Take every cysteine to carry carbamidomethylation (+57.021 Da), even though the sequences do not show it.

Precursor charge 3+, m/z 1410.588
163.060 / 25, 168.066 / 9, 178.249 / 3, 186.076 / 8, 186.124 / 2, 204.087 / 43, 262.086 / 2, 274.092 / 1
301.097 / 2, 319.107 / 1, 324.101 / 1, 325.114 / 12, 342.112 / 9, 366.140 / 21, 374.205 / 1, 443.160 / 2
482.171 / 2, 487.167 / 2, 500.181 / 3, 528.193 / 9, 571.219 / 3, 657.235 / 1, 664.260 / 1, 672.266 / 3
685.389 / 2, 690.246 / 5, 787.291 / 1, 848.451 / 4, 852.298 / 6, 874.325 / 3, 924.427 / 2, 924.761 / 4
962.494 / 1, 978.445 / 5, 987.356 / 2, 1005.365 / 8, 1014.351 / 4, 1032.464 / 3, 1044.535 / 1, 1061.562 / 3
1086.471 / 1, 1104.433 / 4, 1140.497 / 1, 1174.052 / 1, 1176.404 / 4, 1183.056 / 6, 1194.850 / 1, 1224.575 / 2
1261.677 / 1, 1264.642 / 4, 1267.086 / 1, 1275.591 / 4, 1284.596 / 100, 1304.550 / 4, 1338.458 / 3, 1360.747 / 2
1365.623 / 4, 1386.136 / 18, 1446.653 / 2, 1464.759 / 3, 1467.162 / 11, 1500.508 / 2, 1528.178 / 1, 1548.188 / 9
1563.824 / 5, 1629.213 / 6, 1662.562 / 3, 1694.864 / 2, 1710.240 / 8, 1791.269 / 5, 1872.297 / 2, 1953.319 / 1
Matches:
1. STGKPTLYN[Glycan:HexNAc2Hex9]VSLVMSDTAGTCY	good, 90%
Modifications: an N-glycan of composition HexNAc2Hex9 on N9
Monoisotopic mass: 4228.7319 Da
Protein match: Immunoglobulin mu heavy chain (P0DOX6)
Residues: 555-576
Protein's organism: Homo sapiens
Neutral mass: 4228.742 Da
Residues the ladder does not order: S1-K4, P5-L7, S11-L12, C21-Y22
Labelled peaks:
| m/z | ion |
|---|---|
| 342.11 | y2 |
| 443.16 | y3 |
| 500.18 | y4 |
| 571.22 | y5 |
| 672.27 | y6 |
| 787.29 | y7 |
| 874.33 | y8 |
| 1005.37 | y9 |
| 1104.43 | y10 |
| 1304.55 | y12 |
| 374.21 | b4 |
| 685.39 | b7 |
| 848.45 | b8 |
| 962.49 | b9 |
| 1061.56 | b10 |
| 1261.68 | b12 |
| 1360.75 | b13 |
| 324.10 | y2-H2O |
| 482.17 | y4-H2O |
| 987.36 | y9-H2O |
| 1044.54 | b10-NH3 |
| 168.07 | HexNAc-2H2O oxonium |
| 186.08 | HexNAc-H2O oxonium |
| 204.09 | HexNAc oxonium |
| 366.14 | HexHexNAc oxonium |
| 528.19 | Hex2HexNAc oxonium |
| 924.43 | Y2^3+ |
| 978.45 | Y3^3+ |
| 1032.46 | Y4^3+ |
| 1086.47 | Y5^3+ |
| 1183.06 | Y0^2+ |
| 1284.60 | Y1^2+ |
| 1386.14 | Y2^2+ |
| 1467.16 | Y3^2+ |
| 1548.19 | Y4^2+ |
| 1629.21 | Y5^2+ |
| 186.12 | int(GK) |
| 262.09 | int(TC) |
| 301.10 | int(GTC-H2O) |
| 319.11 | int(GTC) |
| 924.76 | Y2^3+ isotope |

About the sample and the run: The biological material was derived from Homo sapiens. Peptides were generated by digestion with trypsin. Fragmentation was carried out by HCD, with Orbitrap Fusion Lumos as the instrument.